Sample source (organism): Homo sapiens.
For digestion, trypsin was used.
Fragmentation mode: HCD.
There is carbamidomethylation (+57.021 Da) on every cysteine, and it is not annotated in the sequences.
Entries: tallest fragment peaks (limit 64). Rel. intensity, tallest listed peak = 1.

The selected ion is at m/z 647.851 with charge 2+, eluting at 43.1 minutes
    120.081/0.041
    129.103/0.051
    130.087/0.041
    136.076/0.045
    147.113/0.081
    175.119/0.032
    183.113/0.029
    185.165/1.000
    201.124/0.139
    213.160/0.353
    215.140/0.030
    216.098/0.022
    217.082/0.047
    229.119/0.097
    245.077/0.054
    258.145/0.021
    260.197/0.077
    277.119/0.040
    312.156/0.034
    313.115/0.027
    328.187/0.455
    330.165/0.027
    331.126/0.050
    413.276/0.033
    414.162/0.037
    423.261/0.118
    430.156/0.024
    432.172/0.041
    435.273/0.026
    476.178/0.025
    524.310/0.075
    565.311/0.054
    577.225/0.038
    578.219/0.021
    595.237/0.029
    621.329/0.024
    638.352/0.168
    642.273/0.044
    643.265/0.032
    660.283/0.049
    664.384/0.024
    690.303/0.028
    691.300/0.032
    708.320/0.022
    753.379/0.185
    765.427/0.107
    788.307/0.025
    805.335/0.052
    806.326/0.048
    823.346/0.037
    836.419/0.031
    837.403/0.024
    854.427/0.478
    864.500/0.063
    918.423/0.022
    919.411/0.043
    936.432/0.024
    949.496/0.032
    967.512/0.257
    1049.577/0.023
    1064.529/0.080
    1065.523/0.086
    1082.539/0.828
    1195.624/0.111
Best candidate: VLN[+0.9840]LTDNTYLK
Confidence: 99%
Elemental formula: C58H95N13O20; Monoisotopic mass: 1293.6816 Da; Explained intensity: 81%; Source protein: Integrin alpha-9 (ITGA9, Q13797); Residues: 223-233; Taxon: Homo sapiens
Assigned peaks:
- y1, 147.113
- y2, 260.197
- y3, 423.261
- y4, 524.310
- y5, 638.352
- y6, 753.379
- y7, 854.427
- y8, 967.512
- y9, 1082.539
- y10, 1195.624
- b2, 213.160
- b3, 328.187
- y1-H2O, 129.103
- y1-NH3, 130.087
- y5-NH3, 621.329
- y7-H2O, 836.419
- y7-NH3, 837.403
- y8-H2O, 949.496
- y9-H2O, 1064.529
- a2, 185.165
- int. LN[+0.9840]-CO, 201.124
- int. LT, 215.140
- int. NT, 216.098
- int. TD, 217.082
- int. LN[+0.9840], 229.119
- int. N[+0.9840]LT-H2O, 312.156
- int. TDN-H2O, 313.115
- int. N[+0.9840]LT, 330.165
- int. TDN, 331.126
- int. TDNT, 432.172
- immonium Y, 136.076
- y9-H2O M+1, 1065.523